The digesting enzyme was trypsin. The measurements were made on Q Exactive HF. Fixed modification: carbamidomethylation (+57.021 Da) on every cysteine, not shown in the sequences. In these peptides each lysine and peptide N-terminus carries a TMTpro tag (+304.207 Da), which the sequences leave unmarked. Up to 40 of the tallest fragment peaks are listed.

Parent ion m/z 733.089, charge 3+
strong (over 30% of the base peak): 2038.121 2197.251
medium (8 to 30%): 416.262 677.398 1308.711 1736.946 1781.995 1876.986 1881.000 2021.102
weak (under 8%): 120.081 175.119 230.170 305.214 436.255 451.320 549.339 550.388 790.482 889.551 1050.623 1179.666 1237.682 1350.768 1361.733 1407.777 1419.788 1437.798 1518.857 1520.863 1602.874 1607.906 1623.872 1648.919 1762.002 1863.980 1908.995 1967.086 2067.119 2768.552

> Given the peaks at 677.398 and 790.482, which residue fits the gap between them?
The interval measures 113.084 and matches leucine or isoleucine (L/I), residue mass 113.084.

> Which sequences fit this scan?
MLQLVEESKDAGIR
Confidence: very high

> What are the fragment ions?
y_1 175.119, y_4 416.262, y_7 1050.623, y_8 1179.666, y_9 1308.711, y_10 1407.777, y_11 1520.863, y_12 1648.919, y_13 1762.002, b_1 436.255, b_2 549.339, b_3 677.398, b_4 790.482, b_5 889.551, b_10 1781.995, parent 2197.251, tag ion 305.214

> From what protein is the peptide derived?
Synaptosomal-associated protein 25 (Snap25, P60881), residues 32 to 45.

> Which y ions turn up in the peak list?
y1, y4, y7, y8, y9, y10, y11, y12 and y13.

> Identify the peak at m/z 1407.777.
m/z 1407.777, ion y_10, the last 10 residues (VEESKDAGIR), charge 1+.